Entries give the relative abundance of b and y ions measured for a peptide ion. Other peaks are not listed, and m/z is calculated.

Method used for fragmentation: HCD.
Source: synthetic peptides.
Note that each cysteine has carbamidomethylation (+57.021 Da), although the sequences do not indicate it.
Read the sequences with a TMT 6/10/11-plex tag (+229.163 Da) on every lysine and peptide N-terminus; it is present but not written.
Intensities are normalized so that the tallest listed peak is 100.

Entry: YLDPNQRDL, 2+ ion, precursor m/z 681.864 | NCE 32
393.23	8	b1
506.32	4	b2
558.80	4	b7^2
616.32	8	b8^2
621.34	100	b3
742.38	87	y6
832.44	2	b5
970.50	2	y8

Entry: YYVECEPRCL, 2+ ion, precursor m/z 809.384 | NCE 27
292.13	6	y2
393.23	22	b1
545.29	100	y4
556.30	15	b2
655.37	12	b3
663.82	19	b8^2
674.33	3	y5
743.84	11	b9^2
784.41	21	b4
834.36	13	y6
944.44	6	b5
963.40	9	y7
1062.47	10	y8
1073.48	71	b6
1225.53	14	y9

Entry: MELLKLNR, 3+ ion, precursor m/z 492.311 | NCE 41
175.12	95	y1
289.16	13	y2
361.21	29	b1
380.26	5	y4^2
402.25	16	y3
436.80	6	y5^2
490.25	84	b2
493.34	22	y6^2
537.34	100	b5^2
557.86	18	y7^2
593.89	13	b6^2
603.34	72	b3
716.42	38	b4
759.50	8	y4
872.59	8	y5
985.67	5	y6
1114.71	8	y7

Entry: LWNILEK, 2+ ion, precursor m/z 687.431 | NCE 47
343.25	100	b1
376.28	51	y1
505.32	28	y2
529.33	33	b2
618.40	25	y3
643.38	64	b3
731.49	8	y4
756.46	15	b4
845.53	7	y5
869.54	7	b5
998.59	2	b6
1031.61	5	y6

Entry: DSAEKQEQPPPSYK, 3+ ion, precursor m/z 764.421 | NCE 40
345.20	24	b1
362.22	19	y4^2
376.28	34	y1
410.74	46	y5^2
432.23	11	b2
459.27	11	y6^2
495.29	15	b5^2
503.27	10	b3
539.34	24	y2
559.32	29	b6^2
623.84	73	b7^2
626.37	30	y3
687.87	80	b8^2
723.42	93	y4
736.39	14	b9^2
784.92	2	b10^2
820.48	100	y5
830.48	3	y10^2
833.45	4	b11^2
917.53	74	y6
974.03	2	y13^2
989.57	9	b5
1045.59	2	y7
1117.63	11	b6
1174.63	2	y8
1246.67	17	b7
1374.73	13	b8

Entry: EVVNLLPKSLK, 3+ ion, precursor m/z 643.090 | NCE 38
359.21	33	b1
376.28	18	y1
458.28	31	b2
489.36	7	y2
515.85	100	y5^2
557.35	25	b3
572.40	22	y6^2
576.39	20	y3
628.94	9	y7^2
671.39	56	b4
676.44	10	b8^2
685.96	19	y8^2
719.96	6	b9^2
735.49	18	y9^2
776.50	7	b10^2
784.48	49	b5
785.03	13	y10^2
897.56	33	b6
933.65	3	y4
1030.70	52	y5
1143.79	5	y6
1370.91	2	y8

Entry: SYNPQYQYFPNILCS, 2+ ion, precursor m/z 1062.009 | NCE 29
266.08	27	y2
379.16	14	y3
480.27	4	b2
492.25	5	y4
594.31	32	b3
606.29	1	y5
691.36	2	b4
703.34	74	y6
819.42	22	b5
850.41	24	y7
982.48	28	b6
1013.48	3	y8
1110.54	39	b7
1273.61	56	b8
1420.67	100	b9
1529.71	2	y12
1631.77	5	b11
1744.85	5	b12
1857.94	2	b13

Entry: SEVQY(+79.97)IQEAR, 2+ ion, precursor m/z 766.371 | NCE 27
175.12	50	y1
246.16	100	y2
317.20	24	b1
375.20	13	y3
446.24	43	b2
503.26	12	y4
545.31	26	b3
616.34	8	y5
673.37	20	b4
859.37	11	y6
916.40	21	b5
987.43	11	y7
1029.49	23	b6
1086.50	23	y8
1157.54	13	b7
1286.59	31	b8
1357.62	13	b9

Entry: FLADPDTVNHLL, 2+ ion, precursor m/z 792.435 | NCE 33
245.19	2	y2
377.24	11	b1
382.24	20	y3
490.32	9	b2
496.29	10	y4
561.36	8	b3
595.36	1	y5
670.35	72	b10^2
676.39	100	b4
696.40	6	y6
726.89	28	b11^2
888.47	18	b6
908.48	14	y8
989.51	13	b7
1088.58	13	b8
1202.63	45	b9

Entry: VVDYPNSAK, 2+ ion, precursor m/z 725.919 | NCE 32
329.24	42	b1
373.22	3	y5^2
376.28	22	y1
428.31	19	b2
447.31	9	y2
534.34	9	y3
543.33	100	b3
648.39	5	y4
706.40	32	b4
745.44	58	y5
803.45	1	b5
908.50	50	y6
917.49	3	b6
1004.53	2	b7
1023.53	16	y7
1075.56	3	b8
1122.60	17	y8

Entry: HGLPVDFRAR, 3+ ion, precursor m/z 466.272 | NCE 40
175.12	18	y1
184.12	12	b1^2
201.63	3	y3^2
212.63	4	b2^2
246.16	13	y2
269.17	2	b3^2
275.17	100	y4^2
332.68	1	y5^2
367.23	18	b1
382.21	1	y6^2
402.26	2	y3
424.25	41	b2
430.74	9	y7^2
487.28	1	y8^2
515.79	3	y9^2
537.33	36	b3
549.33	10	y4
576.33	1	b8^2
634.39	1	b4
664.35	3	y5
733.46	2	b5
763.42	1	y6
848.48	6	b6
860.47	6	y7
973.56	2	y8
1030.58	3	y9

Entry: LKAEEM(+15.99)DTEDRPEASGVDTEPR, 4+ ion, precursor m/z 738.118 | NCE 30
175.12	9	y1
272.17	100	y2
450.80	14	b4^2
502.26	45	y4
515.32	9	b5^2
598.31	9	b11^3
646.35	14	b7^2
657.33	18	y12^2
714.84	18	y13^2
761.40	9	b9^2
779.36	5	y14^2
816.74	32	b18^3
818.91	9	b10^2
829.88	18	y15^2
850.42	5	b19^3
860.41	5	y8
893.43	27	b20^3
931.45	18	y9
1157.54	18	y11

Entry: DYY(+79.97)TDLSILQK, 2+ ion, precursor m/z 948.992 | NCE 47
345.20	100	b1
376.28	43	y1
504.33	17	y2
508.26	37	b2
617.42	13	y3
730.50	4	y4
751.29	13	b3
817.53	4	y5
852.34	5	b4
967.36	44	b5
1080.45	4	b6